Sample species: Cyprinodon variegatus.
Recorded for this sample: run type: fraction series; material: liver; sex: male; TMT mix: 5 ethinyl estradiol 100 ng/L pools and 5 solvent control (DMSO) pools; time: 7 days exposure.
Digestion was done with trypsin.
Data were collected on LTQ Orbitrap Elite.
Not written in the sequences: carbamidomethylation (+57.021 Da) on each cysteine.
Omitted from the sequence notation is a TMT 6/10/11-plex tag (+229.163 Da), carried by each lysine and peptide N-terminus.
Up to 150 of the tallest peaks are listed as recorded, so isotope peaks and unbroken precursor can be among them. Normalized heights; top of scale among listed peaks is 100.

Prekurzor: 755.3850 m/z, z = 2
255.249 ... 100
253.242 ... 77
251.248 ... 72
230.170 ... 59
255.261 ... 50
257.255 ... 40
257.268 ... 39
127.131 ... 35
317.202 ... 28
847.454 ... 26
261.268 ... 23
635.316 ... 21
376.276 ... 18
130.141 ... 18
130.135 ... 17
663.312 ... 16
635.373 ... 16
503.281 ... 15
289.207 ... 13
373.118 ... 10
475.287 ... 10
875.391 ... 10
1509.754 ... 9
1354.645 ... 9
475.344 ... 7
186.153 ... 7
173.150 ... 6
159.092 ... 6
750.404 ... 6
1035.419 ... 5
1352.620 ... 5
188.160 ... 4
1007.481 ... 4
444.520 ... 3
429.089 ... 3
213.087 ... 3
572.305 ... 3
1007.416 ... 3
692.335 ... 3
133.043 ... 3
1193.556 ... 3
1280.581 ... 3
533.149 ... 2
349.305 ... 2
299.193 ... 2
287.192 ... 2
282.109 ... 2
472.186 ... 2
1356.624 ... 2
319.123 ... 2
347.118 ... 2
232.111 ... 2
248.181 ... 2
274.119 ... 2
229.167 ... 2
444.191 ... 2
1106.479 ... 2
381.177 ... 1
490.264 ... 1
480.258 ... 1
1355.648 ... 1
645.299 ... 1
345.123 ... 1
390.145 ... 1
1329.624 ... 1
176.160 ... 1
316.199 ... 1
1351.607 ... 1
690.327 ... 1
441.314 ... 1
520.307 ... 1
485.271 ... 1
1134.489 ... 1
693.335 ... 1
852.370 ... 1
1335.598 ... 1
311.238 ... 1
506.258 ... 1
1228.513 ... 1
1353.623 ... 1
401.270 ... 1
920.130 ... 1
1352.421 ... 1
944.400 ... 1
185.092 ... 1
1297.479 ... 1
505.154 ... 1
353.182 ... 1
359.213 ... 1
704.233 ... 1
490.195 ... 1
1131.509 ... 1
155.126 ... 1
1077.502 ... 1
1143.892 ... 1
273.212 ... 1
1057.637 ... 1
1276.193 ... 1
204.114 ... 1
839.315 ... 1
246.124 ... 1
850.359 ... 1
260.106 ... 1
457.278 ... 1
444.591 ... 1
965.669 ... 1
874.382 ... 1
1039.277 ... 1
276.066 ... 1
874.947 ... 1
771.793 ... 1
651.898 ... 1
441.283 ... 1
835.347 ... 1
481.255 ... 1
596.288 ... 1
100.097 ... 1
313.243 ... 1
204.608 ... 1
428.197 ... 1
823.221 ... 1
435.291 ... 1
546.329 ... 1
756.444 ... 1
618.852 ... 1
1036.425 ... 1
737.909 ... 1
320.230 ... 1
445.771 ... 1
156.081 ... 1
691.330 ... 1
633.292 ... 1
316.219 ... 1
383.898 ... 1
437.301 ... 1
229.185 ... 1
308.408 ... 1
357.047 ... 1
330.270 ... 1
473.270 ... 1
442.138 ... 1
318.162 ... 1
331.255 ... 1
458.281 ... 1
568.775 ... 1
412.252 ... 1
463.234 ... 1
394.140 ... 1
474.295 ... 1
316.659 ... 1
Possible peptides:
1. SWCPDCVK (prob. 0.99)
Modifications: only the fixed ones | Formula: C60[13C]8H106N14[15N]2O18S2 | Monoisotopic mass: 1508.7522 Da | Precursor mass error: +2.2 ppm | Bond coverage: 7 of 7 | Protein: Thioredoxin domain-containing protein 17 (A0A3Q2EDQ0) | Protein positions: 41-48 | Taxon: Cyprinodon variegatus | Precursor neutral mass: 1508.755 Da | Residues whose order the peaks leave open: none
Fragment assignments: 230.170 intact tag, 127.131 reporter ion, 317.202 b1, 847.454 y5, 635.316 a3, 376.276 y1, 130.141 reporter ion, 130.135 reporter ion, 663.312 b3, 635.373 y3, 503.281 b2, 289.207 a1, 373.118 CPD internal, 475.287 a2, 875.391 b5, 1509.754 precursor, 475.344 y2, 159.092 Imm-W, 750.404 y4, 1035.419 b6, 1007.481 y6, 133.043 Imm-C(cam), 1193.556 y7, 533.149 CPDC internal, 472.186 PDCV internal, 645.299 b3-H2O, 485.271 b2-H2O, 1134.489 b7, 1036.425 b6 iso1